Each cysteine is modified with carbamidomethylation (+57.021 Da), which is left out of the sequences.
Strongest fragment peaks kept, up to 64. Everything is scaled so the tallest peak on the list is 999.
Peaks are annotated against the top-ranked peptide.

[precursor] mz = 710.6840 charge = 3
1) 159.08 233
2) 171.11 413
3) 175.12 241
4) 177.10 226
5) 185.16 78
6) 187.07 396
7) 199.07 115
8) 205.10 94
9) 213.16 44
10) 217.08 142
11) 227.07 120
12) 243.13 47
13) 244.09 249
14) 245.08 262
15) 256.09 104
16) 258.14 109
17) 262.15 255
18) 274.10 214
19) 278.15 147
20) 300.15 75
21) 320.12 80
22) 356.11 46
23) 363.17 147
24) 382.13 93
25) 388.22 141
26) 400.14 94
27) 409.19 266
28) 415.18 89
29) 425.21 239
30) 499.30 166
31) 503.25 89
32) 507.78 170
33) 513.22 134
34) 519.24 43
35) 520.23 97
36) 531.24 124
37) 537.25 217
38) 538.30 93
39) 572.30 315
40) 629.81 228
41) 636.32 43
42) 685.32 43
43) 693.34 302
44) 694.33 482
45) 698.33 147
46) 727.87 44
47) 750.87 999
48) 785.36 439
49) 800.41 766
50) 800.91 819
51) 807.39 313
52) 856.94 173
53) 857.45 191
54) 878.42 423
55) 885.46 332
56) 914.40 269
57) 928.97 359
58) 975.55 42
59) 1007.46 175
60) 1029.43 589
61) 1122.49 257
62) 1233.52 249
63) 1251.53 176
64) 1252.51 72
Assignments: y1 175.12 | y5 499.30 | y10 2+ 507.78 | y11 2+ 572.30 | y12 2+ 629.81 | y13 2+ 694.33 | y14 2+ 750.87 | y15 2+ 800.41 | y16 2+ 856.94 | y17 2+ 885.46 | y18 2+ 928.97 | b3 274.10 | b6 531.24 | y13-H2O 2+ 685.32 | b3-H2O 256.09 | b5-H2O 400.14 | b6-H2O 513.22 | b16-H2O 2+ 807.39 | a6 503.25 | int. SGL 258.14 | y15 2+ isotope 800.91
Peptide: SGESGLVLEDETGNSRPLGGR [confident, 99%]
Formula: C86H144N28O35; Cleavages seen: 11 of 20; Protein match: Uncharacterized protein (SPOA0123, Q5LLA3); Organism: Ruegeria pomeroyi; Precursor neutral mass: 2129.030 Da

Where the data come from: Species listed for the study: Alteromonas macleodii and Ruegeria pomeroyi DSS-3. Experimental condition: strain: DSS-3; material: cells; medium: acetate. Digest: trypsin. The data come from Orbitrap Fusion.